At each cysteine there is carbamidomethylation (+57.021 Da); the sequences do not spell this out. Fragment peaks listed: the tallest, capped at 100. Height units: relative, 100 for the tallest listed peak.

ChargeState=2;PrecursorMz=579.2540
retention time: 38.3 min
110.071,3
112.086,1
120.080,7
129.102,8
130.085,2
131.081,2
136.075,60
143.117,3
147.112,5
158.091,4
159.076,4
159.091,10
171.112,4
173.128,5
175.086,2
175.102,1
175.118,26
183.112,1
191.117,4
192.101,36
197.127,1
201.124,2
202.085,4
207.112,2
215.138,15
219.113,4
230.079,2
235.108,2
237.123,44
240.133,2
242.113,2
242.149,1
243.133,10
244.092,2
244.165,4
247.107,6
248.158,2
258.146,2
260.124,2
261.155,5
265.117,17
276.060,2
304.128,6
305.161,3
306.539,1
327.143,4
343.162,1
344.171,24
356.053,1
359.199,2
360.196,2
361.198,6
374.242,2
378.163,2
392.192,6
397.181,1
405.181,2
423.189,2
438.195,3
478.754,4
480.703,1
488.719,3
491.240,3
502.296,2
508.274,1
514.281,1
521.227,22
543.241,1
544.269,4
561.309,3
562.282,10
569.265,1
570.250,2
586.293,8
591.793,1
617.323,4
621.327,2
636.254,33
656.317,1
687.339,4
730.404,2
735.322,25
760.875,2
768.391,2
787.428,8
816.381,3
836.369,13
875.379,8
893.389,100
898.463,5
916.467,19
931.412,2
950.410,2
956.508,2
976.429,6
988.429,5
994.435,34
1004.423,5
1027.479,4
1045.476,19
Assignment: YTGTVDCWR
Confidence in the match: 99%
Not ruled out: -
Mods: only the fixed ones
Molecular formula: C50H72N14O16S
Theoretical neutral mass: 1156.4971 Da
Precursor mass error: -3.2 ppm
Intensity explained: 62%
Bond coverage: 8 of 8
Precursor neutral mass: 1156.493 Da
Termini: one end was not made by the enzyme
Residues the ladder does not order: none
Peak labels: 175.118 y(1); 361.198 y(2); 521.227 y(3); 636.254 y(4); 735.322 y(5); 836.369 y(6); 893.389 y(7); 994.435 y(8); 265.117 b(2); 423.189 b(4); 158.091 y(1)-NH3; 344.171 y(2)-NH3; 875.379 y(7)-H2O; 438.195 y(7)-H2O++; 976.429 y(8)-H2O; 488.719 y(8)-H2O++; 247.107 b(2)-H2O; 304.128 b(3)-H2O; 237.123 a(2); 570.250 precursor-H2O++; 131.081 int. TG-CO; 159.076 int. TG; 173.128 int. TV-CO; 183.112 int. TV-H2O; 201.124 int. TV; 240.133 int. GTV-H2O; 242.113 int. TGT-H2O; 258.146 int. GTV; 260.124 int. TGT; 112.086 immonium R-NH3; 136.075 immonium Y; 159.091 immonium W

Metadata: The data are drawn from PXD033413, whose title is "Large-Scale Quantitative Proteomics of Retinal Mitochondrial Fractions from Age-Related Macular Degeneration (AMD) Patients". The sample is from Homo sapiens. Recorded for this sample: material: retinal pigment epithelium, organelle-enriched fraction; clinical group: early AMD (Minnesota Grading System stage 2). Enzyme used for proteolysis: trypsin. Spectra were acquired on Orbitrap Fusion Lumos.